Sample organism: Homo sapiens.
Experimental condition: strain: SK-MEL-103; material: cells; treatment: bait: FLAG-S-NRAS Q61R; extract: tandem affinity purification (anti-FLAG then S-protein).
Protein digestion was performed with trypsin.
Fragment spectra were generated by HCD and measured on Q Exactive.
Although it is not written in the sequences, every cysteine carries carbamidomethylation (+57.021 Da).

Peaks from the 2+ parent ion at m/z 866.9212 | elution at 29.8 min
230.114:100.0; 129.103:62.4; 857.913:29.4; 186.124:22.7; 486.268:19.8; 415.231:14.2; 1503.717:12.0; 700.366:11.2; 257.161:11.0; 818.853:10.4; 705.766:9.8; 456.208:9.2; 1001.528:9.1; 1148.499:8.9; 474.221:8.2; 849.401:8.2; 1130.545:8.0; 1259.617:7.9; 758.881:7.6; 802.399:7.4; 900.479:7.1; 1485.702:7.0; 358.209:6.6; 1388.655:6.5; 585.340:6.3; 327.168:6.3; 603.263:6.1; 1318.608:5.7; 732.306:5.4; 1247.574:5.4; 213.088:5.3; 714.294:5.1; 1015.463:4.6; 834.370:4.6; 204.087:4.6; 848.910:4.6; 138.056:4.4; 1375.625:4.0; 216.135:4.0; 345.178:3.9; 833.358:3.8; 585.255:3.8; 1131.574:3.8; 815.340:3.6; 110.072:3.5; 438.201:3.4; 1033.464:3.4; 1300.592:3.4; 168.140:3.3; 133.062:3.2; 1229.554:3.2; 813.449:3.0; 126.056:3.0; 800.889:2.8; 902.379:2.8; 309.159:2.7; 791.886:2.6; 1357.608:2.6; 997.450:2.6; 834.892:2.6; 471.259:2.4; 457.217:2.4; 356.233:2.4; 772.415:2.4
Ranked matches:
* ESKEEETSIDVAGKPN	0.99
Modified residues: none
Formula: C71H117N19O31
Calculated monoisotopic mass: 1731.8163 Da
Cleavage: one end was not made by the enzyme
Residues whose order the peaks leave open: none
Ions assigned: 133.062 (y(1)), 230.114 (y(2)), 358.209 (y(3)), 415.231 (y(4)), 486.268 (y(5)), 585.340 (y(6)), 700.366 (y(7)), 813.449 (y(8)), 900.479 (y(9)), 1001.528 (y(10)), 1259.617 (y(12)), 1388.655 (y(13)), 758.881 (y(14)²⁺), 802.399 (y(15)²⁺), 345.178 (b(3)), 474.221 (b(4)), 603.263 (b(5)), 732.306 (b(6)), 833.358 (b(7)), 1033.464 (b(9)), 1148.499 (b(10)), 1247.574 (b(11)), 1318.608 (b(12)), 1375.625 (b(13)), 1503.717 (b(14)), 800.889 (b(15)²⁺), 213.088 (y(2)-NH3), 327.168 (b(3)-H2O), 456.208 (b(4)-H2O), 585.255 (b(5)-H2O), 714.294 (b(6)-H2O), 815.340 (b(7)-H2O), 902.379 (b(8)-H2O), 1015.463 (b(9)-H2O), 1229.554 (b(11)-H2O), 1300.592 (b(12)-H2O), 1357.608 (b(13)-H2O), 1485.702 (b(14)-H2O), 791.886 (b(15)-H2O²⁺), 857.913 (parent-H2O²⁺), 186.124 (internal GK), 216.135 (internal SK), 257.161 (internal AGK), 356.233 (internal VAGK)